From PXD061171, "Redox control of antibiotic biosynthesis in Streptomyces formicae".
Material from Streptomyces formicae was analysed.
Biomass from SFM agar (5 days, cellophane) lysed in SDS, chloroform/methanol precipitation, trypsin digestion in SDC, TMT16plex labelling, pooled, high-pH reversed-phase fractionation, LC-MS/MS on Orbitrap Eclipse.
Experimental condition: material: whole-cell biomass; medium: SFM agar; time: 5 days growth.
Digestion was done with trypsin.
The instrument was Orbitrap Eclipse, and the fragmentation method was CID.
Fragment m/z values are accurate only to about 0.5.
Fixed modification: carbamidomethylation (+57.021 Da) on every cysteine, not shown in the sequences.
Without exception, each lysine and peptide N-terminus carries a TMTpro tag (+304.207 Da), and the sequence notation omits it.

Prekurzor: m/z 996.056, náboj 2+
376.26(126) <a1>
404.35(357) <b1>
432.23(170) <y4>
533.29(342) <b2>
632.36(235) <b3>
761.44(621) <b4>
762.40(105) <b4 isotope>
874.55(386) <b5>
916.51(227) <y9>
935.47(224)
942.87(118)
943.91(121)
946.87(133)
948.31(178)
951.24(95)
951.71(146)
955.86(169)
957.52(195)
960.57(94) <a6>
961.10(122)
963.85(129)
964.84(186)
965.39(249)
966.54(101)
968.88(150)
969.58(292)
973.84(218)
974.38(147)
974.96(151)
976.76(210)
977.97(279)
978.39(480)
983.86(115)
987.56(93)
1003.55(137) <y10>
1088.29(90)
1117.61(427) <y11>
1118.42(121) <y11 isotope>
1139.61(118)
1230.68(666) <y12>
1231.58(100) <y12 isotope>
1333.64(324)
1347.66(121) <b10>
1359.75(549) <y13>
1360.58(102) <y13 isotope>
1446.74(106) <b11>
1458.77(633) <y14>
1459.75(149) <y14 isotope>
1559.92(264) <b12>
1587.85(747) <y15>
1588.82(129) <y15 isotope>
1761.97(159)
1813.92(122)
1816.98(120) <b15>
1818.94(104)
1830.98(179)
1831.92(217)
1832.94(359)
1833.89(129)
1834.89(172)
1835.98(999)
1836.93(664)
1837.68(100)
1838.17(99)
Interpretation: VEVELNSGSQVLGTVR
Assignment confidence: 99%
Mods: only the fixed ones; Bond coverage: 11 of 15; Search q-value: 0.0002; Taxon: Streptomyces formicae; Observed mass: 1990.097 Da